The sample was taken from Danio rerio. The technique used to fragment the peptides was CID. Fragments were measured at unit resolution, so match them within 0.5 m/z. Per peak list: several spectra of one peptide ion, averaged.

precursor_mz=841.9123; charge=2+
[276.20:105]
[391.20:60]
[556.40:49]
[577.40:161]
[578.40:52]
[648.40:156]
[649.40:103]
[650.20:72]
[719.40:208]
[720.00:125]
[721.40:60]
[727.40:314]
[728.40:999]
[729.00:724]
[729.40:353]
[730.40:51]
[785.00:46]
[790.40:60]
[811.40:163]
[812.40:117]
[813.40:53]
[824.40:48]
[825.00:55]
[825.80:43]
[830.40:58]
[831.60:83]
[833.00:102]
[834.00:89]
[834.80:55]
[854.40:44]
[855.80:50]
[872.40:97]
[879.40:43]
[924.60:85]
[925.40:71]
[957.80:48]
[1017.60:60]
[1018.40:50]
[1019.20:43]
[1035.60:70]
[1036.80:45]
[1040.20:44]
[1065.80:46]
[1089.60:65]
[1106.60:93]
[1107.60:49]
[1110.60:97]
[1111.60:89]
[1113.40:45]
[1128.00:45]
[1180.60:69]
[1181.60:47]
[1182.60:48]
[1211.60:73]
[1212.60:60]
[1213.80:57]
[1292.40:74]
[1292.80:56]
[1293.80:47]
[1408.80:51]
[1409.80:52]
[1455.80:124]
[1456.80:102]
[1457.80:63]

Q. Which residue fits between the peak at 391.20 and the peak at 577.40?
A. The observed gap, 186.20, agrees with the residue mass of tryptophan (W), 186.08.

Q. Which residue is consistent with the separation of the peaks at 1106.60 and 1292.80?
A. The gap is 186.20, which matches tryptophan (W), residue mass 186.08.

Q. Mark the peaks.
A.
276.20 → y2
391.20 → y3
577.40 → y4
648.40 → y5
811.40 → y6
924.60 → y7
1110.60 → y9
1211.60 → y10
1455.80 → y12
728.40 → y12++
785.00 → y13++
872.40 → b8
1106.60 → b10
1292.80 → b11
719.40 → y12-H2O++
556.40 → b5-NH3
854.40 → b8-H2O
1017.60 → b9-H2O
1089.60 → b10-NH3
833.00 → p-H2O++
578.40 → y4 iso1
1107.60 → b10 iso1
1212.60 → y10 iso1
1293.80 → b11 iso1
1456.80 → y12 iso1

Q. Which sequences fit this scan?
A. {"NLPFTGELYAWDTR": 0.99}

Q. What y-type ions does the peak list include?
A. y2, y3, y4, y5, y6, y7, y9, y10, y12 and y13.

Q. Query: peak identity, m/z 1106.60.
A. The ion b10 gives the peak at m/z 1106.60; it corresponds to the first 10 residues (NLPFTGELYA), charge 1+.

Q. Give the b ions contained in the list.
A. b8, b10 and b11.

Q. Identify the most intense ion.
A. m/z 728.40, ion y12++, the last 12 residues (PFTGELYAWDTR), charge 2+.